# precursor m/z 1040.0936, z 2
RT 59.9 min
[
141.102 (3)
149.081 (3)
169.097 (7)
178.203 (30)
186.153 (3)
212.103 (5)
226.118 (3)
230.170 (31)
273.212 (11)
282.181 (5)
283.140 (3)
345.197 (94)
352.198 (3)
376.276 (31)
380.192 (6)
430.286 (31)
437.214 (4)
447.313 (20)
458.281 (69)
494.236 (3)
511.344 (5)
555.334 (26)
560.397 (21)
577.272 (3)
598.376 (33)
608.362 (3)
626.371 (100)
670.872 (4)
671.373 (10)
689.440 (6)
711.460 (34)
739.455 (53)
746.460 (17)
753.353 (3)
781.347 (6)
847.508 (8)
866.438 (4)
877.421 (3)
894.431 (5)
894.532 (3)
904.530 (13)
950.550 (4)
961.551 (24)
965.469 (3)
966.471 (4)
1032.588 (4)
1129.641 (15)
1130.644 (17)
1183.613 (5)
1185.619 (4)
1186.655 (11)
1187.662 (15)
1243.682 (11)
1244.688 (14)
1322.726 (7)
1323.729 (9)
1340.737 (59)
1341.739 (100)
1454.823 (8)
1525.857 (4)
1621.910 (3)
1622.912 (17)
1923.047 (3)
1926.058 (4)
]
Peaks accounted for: 376.276 (y1) | 447.313 (y2) | 560.397 (y3) | 689.440 (y4) | 746.460 (y5) | 847.508 (y6) | 904.530 (y7) | 961.551 (y8) | 1032.588 (y9) | 1129.641 (y10) | 1186.655 (y11) | 1243.682 (y12) | 1340.737 (y13) | 670.872 (y13++) | 1621.910 (y16) | 345.197 (b1) | 458.281 (b2) | 555.334 (b3) | 626.371 (b4) | 739.455 (b5) | 950.550 (b8) | 1322.726 (y13-H2O) | 608.362 (b4-H2O) | 430.286 (a2) | 598.376 (a4) | 711.460 (a5) | 141.102 (PA-CO internal) | 169.097 (PA internal) | 212.103 (PGG internal) | 226.118 (GPA internal) | 282.181 (LPA internal) | 283.140 (GGPA internal) | 380.192 (PGGPA internal) | 437.214 (PGGPAG internal) | 230.170 (whole tag) | 1130.644 (y10 isotope) | 1187.662 (y11 isotope) | 1244.688 (y12 isotope) | 1323.729 (y13-H2O isotope)
Assignment: [TMT6plex]-DLPALPGGPAGGTGELAK[TMT6plex]
Estimated confidence: 0.99
Formula: C87[13C]8H157N21[15N]2O28
Intensity explained: 77%
Bonds covered: 17 of 17
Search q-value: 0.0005
From protein: Endonuclease G, mitochondrial (Endog, O08600)
Precursor neutral mass: 2078.173 Da
Peptide ends: one end was not made by the enzyme
Order taken from the database: none

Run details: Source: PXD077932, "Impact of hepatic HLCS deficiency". The sample analysed here came from Mus musculus. The sample: run type: fraction series; material: liver; genotype: Hlcs floxed; time: 24 h fasted; tmt mix: eGFP-injected control and iCre-injected Hlcs liver knockout; fraction: 4. Proteins were proteolysed with trypsin. Measured on Orbitrap Fusion Lumos (HCD).